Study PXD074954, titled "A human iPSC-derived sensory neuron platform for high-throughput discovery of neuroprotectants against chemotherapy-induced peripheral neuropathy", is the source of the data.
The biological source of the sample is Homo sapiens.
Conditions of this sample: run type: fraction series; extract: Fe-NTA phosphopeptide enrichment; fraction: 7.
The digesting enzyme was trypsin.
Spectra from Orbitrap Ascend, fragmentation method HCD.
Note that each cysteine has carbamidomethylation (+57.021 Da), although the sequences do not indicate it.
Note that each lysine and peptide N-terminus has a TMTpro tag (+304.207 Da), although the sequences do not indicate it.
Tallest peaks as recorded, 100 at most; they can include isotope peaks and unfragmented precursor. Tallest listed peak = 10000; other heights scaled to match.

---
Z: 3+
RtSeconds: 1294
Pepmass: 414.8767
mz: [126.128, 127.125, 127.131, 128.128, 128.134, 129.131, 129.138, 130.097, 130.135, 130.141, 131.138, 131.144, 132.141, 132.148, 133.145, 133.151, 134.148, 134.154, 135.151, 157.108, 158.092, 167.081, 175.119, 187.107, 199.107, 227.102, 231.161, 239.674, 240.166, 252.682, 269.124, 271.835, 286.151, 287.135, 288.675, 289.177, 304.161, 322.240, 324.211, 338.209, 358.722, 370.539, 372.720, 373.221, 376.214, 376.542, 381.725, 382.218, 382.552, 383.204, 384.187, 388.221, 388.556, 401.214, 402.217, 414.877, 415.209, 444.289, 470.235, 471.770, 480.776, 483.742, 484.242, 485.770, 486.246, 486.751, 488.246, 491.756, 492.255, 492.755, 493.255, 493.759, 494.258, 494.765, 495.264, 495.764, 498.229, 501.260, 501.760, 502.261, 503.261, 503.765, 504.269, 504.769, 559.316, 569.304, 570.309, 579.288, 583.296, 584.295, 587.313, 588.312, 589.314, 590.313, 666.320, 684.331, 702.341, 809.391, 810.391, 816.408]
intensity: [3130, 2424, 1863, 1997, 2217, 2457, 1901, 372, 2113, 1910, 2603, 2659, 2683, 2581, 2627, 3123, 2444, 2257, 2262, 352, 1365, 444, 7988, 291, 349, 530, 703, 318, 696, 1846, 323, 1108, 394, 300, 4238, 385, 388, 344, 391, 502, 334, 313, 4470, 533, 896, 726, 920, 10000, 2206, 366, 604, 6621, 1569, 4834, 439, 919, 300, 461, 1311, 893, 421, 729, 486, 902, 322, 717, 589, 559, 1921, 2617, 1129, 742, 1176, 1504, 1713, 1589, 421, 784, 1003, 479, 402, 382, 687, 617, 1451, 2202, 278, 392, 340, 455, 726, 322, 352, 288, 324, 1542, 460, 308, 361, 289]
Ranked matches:
#1 RDVS[Phospho]PER (confidence 99%)
Formula: C42[13C]7H85N14[15N]2O19P
Calculated mass: 1241.6090 Da
Precursor error: -0.6 ppm
Matched intensity: 68%
Backbone bonds with an ion: 6 of 6
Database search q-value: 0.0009
Species: Homo sapiens
Peak annotations: reporter 126.128 | reporter 127.125 | reporter 127.131 | reporter 128.128 | reporter 128.134 | reporter 129.131 | reporter 129.138 | reporter 130.135 | reporter 130.141 | reporter 131.138 | reporter 131.144 | reporter 132.141 | reporter 132.148 | reporter 133.145 | reporter 133.151 | reporter 134.148 | reporter 134.154 | reporter 135.151 | y1-H2O 157.108 | y1-NH3 158.092 | y1 175.119 | internal PE-CO 199.107 | internal PE 227.102 | b1++ 231.161 | y2-H2O 286.151 | y2-NH3 287.135 | b2++ 288.675 | b2++ 13C 289.177 | y2 304.161 | b3++ 338.209 | b4-H3PO4++ 372.720 | b4-H3PO4++ 13C 373.221 | parent-H3PO4+++ 382.218 | parent-H3PO4+++ 13C 382.552 | y3-H2O 383.204 | y3-NH3 384.187 | y3 401.214 | y3 13C 402.217 | parent+++ 414.877 | parent+++ 13C 415.209 | b5++ 470.235 | b6-H3PO4++ 485.770 | b2-NH3 559.316 | y5-H3PO4 569.304 | y5-H3PO4 13C 570.309 | y6-H3PO4 684.331